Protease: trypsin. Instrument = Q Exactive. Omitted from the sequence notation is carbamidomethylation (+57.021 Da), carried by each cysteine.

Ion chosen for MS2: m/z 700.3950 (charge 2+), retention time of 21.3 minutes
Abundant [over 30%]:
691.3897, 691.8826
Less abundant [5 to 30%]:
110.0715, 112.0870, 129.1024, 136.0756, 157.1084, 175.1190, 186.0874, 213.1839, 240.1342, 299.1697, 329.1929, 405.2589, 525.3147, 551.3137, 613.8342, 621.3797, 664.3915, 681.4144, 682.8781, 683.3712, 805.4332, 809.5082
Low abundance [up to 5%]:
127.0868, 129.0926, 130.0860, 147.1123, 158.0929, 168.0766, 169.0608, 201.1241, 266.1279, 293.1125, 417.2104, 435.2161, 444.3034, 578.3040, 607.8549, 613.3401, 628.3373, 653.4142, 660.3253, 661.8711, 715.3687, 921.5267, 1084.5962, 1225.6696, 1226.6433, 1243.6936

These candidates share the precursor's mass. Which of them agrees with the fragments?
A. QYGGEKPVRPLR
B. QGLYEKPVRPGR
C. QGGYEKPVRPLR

B; QGLYEKPVRPGR.

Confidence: almost certain, 98%
Labelled peaks: 112.0870 imm(R-NH3), 136.0756 imm(Y), 157.1084 y1-H2O, 158.0929 a2, 168.0766 b2-H2O, 169.0608 b2-NH3, 175.1190 y1, 186.0874 b2, 293.1125 internal YE, 299.1697 b3, 329.1929 y3, 405.2589 y7^2, 551.3137 y9^2, 607.8549 y10^2, 613.3401 b11^2, 664.3915 y6-NH3, 681.4144 y6, 691.3897 parent-H2O^2, 691.8826 parent-NH3^2, 809.5082 y7, 921.5267 y8-NH3, 1084.5962 y9-NH3, 1225.6696 b11